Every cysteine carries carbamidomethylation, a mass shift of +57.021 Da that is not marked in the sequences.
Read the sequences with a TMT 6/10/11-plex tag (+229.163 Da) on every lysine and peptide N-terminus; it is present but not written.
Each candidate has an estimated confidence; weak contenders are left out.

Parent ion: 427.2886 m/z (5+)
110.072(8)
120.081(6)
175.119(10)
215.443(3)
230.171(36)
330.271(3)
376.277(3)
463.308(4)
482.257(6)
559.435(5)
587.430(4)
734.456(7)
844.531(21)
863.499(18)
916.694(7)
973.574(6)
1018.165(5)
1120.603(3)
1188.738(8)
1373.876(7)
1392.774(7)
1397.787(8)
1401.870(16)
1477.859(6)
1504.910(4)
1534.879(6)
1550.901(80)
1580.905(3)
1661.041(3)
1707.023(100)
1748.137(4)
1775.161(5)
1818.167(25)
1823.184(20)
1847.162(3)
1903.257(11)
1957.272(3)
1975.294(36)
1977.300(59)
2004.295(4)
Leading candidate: KKPAKAESK (90%)
Chemical formula: C83[13C]20H179N18[15N]5O23; Intensity explained: 12%; Protein match: Very long-chain specific acyl-CoA dehydrogenase, mitochondrial (ACADVL, P49748); Taxon: Homo sapiens
Peak labels: tag ion at 230.171, y1 at 376.277, y2 at 463.308, a1 at 559.435, b1 at 587.430, a2 at 916.694, y7 at 1188.738

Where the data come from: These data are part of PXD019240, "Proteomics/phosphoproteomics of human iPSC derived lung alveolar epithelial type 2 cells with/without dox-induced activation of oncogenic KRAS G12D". Derived from Homo sapiens. Sample conditions: strain: iPSC line with NKX2-1 GFP and SFTPC tdTomato reporters; material: iPSC-derived alveolar epithelial type 2 cells; genotype: doxycycline-inducible KRAS G12D in AAVS1; extract: whole proteome; tmt mix: doxycycline vs vehicle. The sample was digested using trypsin. Instrument: Q Exactive HF-X. The peak lists were processed by MaxQuant, which moves fragments of known charge to their 1+ m/z.